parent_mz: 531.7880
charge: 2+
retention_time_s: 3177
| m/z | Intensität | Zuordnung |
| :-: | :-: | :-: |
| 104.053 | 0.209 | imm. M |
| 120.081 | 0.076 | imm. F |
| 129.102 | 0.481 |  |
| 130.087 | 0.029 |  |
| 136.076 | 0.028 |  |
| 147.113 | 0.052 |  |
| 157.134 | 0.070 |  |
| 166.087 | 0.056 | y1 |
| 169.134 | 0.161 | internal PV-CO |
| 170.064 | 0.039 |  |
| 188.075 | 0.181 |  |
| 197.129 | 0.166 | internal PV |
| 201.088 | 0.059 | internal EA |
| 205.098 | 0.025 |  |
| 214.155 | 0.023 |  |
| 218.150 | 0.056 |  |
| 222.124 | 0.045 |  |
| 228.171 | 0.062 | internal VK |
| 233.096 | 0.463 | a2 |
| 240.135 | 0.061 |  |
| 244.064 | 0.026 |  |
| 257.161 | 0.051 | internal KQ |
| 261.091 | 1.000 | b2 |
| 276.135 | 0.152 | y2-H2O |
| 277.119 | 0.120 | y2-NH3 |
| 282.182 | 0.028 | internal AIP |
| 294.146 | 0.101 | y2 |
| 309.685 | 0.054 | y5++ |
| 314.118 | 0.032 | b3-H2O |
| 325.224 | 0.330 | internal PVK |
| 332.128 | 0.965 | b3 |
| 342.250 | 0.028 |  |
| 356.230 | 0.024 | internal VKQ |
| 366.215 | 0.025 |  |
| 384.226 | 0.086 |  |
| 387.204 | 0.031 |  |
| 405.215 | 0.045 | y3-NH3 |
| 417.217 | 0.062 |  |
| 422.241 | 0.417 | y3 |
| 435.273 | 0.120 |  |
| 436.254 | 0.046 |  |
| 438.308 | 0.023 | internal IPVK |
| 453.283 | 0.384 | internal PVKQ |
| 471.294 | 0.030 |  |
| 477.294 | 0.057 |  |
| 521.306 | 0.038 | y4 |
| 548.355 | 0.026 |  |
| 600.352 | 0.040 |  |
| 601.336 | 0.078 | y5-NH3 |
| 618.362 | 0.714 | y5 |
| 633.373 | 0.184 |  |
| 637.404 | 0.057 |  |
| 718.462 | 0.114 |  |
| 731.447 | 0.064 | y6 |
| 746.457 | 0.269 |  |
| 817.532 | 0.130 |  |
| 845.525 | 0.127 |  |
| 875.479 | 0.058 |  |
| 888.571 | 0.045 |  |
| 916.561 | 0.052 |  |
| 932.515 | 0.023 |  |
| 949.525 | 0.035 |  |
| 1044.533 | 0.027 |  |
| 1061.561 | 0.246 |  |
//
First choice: MEAIPVKQF
How sure: 99%
Modified residues: none
Elemental formula: C49H79N11O13S
Calculated mass: 1061.5580 Da
Intensity explained: 66%
Bond coverage: 7 of 8
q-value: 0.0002
From protein: Receptor-type tyrosine-protein phosphatase gamma (PTPRG, P23470)

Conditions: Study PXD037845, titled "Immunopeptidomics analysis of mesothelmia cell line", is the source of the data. The sample was sourced from Homo sapiens. The peptides were not produced by a protease digestion step. Note that the instrument was Orbitrap Fusion.